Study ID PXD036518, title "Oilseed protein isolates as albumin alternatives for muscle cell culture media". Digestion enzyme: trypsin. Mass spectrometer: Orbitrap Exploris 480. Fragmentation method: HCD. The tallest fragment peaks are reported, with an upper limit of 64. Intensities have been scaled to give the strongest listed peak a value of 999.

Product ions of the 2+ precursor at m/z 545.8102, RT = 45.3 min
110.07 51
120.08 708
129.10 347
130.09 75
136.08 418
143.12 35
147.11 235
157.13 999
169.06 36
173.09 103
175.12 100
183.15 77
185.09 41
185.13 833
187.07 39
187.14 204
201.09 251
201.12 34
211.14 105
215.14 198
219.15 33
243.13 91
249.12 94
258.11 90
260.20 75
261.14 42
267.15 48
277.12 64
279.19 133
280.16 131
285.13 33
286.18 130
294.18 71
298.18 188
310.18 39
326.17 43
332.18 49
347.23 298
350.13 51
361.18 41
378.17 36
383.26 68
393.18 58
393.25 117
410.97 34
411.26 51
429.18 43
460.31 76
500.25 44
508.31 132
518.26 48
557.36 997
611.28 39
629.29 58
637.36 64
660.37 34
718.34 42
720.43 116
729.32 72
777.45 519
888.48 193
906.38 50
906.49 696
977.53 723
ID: IAEGYPLSIK
Chance of being right: 0.99
Next best: none close
Elemental formula: C51H83N11O15; Precursor error: -1.1 ppm; Bonds covered: 9 of 9; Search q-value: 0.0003; Source protein: Uncharacterized protein (KTI1, C6SWW4); Species: Glycine max; Measured neutral mass: 1089.606 Da
Fragment annotation:
110.07 51 none
120.08 708 none
129.10 347 y1-H2O
130.09 75 y1-NH3
136.08 418 imm Y
143.12 35 none
147.11 235 y1
157.13 999 a2
169.06 36 internal EG-H2O
173.09 103 internal AE-CO
175.12 100 none
183.15 77 internal PL-CO
185.09 41 none
185.13 833 b2
187.07 39 internal EG
187.14 204 none
201.09 251 internal AE
201.12 34 internal LS
211.14 105 internal PL
215.14 198 none
219.15 33 none
243.13 91 none
249.12 94 none
258.11 90 internal AEG
260.20 75 y2
261.14 42 none
267.15 48 none
277.12 64 none
279.19 133 y5 2+
280.16 131 internal PLS-H2O
285.13 33 none
286.18 130 a3
294.18 71 none
298.18 188 internal PLS
310.18 39 none
326.17 43 none
332.18 49 none
347.23 298 y3
350.13 51 internal EGY
361.18 41 none
378.17 36 none
383.26 68 none
393.18 58 none
393.25 117 none
410.97 34 none
411.26 51 internal PLSI
429.18 43 none
460.31 76 y4
500.25 44 none
508.31 132 none
518.26 48 none
557.36 997 y5
611.28 39 none
629.29 58 none
637.36 64 none
660.37 34 none
718.34 42 none
720.43 116 y6
729.32 72 none
777.45 519 y7
888.48 193 y8-H2O
906.38 50 none
906.49 696 y8
977.53 723 y9